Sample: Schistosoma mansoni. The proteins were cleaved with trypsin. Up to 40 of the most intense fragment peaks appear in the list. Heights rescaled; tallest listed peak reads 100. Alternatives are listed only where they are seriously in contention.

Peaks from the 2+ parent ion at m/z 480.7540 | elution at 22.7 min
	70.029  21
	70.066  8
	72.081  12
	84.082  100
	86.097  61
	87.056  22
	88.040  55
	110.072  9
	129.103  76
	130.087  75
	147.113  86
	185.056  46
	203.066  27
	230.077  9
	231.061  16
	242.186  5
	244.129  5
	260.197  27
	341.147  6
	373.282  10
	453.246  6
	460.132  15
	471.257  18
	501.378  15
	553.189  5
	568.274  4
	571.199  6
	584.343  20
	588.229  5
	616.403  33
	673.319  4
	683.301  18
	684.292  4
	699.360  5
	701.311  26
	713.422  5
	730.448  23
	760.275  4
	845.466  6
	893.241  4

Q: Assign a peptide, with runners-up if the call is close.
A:
- DDNDKLLK: 0.99

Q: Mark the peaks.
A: imm K-NH3 = 84.082 | y(1) = 147.113 | y(1)-H2O = 129.103 | y(1)-NH3 = 130.087 | imm L/I = 86.097 | a(1) = 88.040 | y(5) = 616.403 | y(2) = 260.197 | a(2) = 203.066 | b(6) = 701.311 | y(6) = 730.448 | imm N = 87.056 | b(6)-H2O = 683.301 | internal NDKL = 471.257 | b(2) = 231.061 | y(4) = 501.378 | b(4) = 460.132 | y(3) = 373.282 | internal DN = 230.077 | b(5)-NH3 = 571.199 | y(6)-NH3 = 713.422 | y(2)-H2O = 242.186 | b(5) = 588.229 | internal DK = 244.129 | b(6)-NH3 = 684.292 | a(6) = 673.319

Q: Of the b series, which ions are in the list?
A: b2, b4, b5 and b6.

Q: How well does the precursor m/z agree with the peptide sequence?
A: Theoretical m/z 480.7535; mass error +1.1 ppm.

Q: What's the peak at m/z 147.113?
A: Peak m/z 147.113 -> y(1): the last residue (K), charge 1+.